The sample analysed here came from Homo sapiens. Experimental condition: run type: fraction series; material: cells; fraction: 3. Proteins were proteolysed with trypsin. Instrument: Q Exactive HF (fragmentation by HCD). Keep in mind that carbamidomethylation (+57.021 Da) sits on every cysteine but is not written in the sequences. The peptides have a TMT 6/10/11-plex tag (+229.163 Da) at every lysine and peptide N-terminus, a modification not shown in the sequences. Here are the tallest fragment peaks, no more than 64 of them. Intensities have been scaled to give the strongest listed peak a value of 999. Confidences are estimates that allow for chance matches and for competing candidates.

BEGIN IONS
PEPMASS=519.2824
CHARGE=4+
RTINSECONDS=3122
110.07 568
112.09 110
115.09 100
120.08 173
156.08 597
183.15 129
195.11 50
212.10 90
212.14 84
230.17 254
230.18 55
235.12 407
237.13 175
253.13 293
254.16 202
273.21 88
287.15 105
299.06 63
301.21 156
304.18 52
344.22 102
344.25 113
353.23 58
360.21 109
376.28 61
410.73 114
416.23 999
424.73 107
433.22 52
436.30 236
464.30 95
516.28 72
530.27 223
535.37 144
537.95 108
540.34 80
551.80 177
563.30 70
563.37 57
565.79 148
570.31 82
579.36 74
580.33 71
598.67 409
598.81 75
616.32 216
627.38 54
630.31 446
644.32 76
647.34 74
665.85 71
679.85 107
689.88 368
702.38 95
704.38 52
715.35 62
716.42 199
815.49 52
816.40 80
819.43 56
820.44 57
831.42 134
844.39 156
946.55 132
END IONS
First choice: ADFREPNAEVPRPIPH
Confidence: 99%
Other possibilities: nothing close
PTMs: only the fixed ones; Monoisotopic mass: 2073.0959 Da; Error: +2.2 ppm; Explained intensity: 60%; Cleavages seen: 13 of 15; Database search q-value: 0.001; From protein: OCIA domain-containing protein 1 (OCIAD1, Q9NX40); Organism: Homo sapiens; Specificity: one end was not made by the enzyme
Peak identities: 416.23 = b2, 156.08 = y1, 110.07 = imm(H), 630.31 = b9²⁺, 235.12 = y2-H2O, 253.13 = y2, 230.17 = cleaved tag, 530.27 = b7²⁺, 254.16 = int. PR, 716.42 = y6, 120.08 = imm(F), 301.21 = b1, 565.79 = b8²⁺, 831.42 = b5-NH3, 112.09 = imm(R-NH3), 360.21 = b4²⁺, 537.95 = b12³⁺, 424.73 = b5²⁺, 679.85 = b10²⁺, 464.30 = int. PRPI, 702.38 = b4-NH3, 212.10 = int. PN, 273.21 = a1, 570.31 = b13³⁺, 563.30 = b3, 353.23 = int. VPR, 433.22 = int. FRE, 304.18 = int. FR, 815.49 = y7